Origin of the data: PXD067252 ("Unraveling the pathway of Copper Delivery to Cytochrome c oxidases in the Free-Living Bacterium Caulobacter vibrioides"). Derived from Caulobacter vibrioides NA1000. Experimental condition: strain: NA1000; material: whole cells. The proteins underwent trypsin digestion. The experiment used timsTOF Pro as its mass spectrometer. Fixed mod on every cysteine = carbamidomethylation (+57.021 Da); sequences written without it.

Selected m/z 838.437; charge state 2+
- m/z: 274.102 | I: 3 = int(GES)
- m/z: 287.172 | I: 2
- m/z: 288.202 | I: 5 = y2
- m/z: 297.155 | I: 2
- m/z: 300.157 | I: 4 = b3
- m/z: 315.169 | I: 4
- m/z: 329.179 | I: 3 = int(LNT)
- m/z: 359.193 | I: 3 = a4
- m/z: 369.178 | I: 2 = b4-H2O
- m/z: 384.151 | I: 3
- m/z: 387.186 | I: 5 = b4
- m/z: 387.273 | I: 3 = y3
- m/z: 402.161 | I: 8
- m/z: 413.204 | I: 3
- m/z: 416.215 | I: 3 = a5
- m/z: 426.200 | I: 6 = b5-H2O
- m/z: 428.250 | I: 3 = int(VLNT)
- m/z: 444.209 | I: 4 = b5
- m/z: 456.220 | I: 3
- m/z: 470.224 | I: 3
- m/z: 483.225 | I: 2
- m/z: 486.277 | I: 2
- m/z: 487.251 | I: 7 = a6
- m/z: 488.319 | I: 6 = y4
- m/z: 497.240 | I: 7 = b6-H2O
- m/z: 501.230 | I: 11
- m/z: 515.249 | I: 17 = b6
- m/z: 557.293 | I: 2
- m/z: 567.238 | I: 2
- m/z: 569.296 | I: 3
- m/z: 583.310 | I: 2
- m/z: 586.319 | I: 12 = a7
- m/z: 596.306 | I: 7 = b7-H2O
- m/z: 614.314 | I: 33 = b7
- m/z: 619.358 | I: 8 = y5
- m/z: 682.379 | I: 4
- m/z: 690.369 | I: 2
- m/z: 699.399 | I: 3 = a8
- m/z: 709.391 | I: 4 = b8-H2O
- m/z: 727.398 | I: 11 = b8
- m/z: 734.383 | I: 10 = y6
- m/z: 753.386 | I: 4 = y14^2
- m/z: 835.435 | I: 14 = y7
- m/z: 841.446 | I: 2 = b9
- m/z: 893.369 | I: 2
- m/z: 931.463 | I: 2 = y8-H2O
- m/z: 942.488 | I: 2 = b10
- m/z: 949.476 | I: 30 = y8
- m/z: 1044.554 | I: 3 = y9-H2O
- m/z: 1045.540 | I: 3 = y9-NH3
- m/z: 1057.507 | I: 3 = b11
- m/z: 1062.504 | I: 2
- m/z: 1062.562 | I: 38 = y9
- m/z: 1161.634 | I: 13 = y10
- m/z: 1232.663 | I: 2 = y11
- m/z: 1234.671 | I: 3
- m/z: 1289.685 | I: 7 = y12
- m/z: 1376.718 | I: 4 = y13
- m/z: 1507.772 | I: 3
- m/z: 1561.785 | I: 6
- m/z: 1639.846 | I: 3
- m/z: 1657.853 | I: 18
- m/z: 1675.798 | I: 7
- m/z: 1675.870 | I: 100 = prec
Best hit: IGESGAVLNTDMTVIR
Certainty: 99%
Not ruled out: -
Calculated monoisotopic mass: 1674.8611 Da
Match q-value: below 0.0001
Neutral mass: 1674.859 Da
Order not fixed by the main ion series: I1-G2, I15-R16